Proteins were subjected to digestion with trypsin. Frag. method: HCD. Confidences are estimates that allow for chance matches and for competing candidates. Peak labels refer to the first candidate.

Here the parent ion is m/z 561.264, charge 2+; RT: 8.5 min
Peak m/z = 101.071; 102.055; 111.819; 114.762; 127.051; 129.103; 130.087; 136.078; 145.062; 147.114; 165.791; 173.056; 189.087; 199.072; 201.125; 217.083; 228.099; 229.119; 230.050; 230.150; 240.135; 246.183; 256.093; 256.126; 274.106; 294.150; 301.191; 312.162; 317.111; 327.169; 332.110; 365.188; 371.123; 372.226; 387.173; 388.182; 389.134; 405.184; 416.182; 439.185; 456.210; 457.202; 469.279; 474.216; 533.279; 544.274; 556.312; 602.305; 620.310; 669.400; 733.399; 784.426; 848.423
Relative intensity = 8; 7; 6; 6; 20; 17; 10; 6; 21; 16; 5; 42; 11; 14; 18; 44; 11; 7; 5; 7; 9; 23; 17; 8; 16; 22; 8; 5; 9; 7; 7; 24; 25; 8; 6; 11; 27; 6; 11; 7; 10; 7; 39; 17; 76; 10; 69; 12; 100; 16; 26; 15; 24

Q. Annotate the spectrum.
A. y(1)-18 at 129.103, y(1)-17 at 130.087, a(2) at 145.062, y(1) at 147.114, b(2) at 173.056, int DT-28 at 189.087, int DT-18 at 199.072, int IS at 201.125, int DT at 217.083, int DI at 229.119, y(2)-64 at 230.150, int PAA at 240.135, b(3)-18 at 256.093, b(3) at 274.106, y(2) at 294.150, y(3)-64 at 301.191, int SPAA at 327.169, int DTD at 332.110, y(3) at 365.188, b(4)-18 at 371.123, y(4)-64 at 372.226, int PAAM[Oxidation] at 387.173, b(4) at 389.134, y(5)-64 at 469.279, y(5) at 533.279, y(6)-64 at 556.312, y(6)-18 at 602.305, y(6) at 620.310, y(7)-64 at 669.400, y(7) at 733.399, y(8)-64 at 784.426, y(8) at 848.423

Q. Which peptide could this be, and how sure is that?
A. GDTDISPAAM[Oxidation]K
Reliability: 0.99

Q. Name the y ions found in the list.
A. y1, y2, y3, y5, y6, y7 and y8.

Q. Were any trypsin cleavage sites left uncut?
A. No.

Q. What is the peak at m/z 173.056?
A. The identity of the m/z 173.056 peak is b(2): the first 2 residues (GD), charge 1+.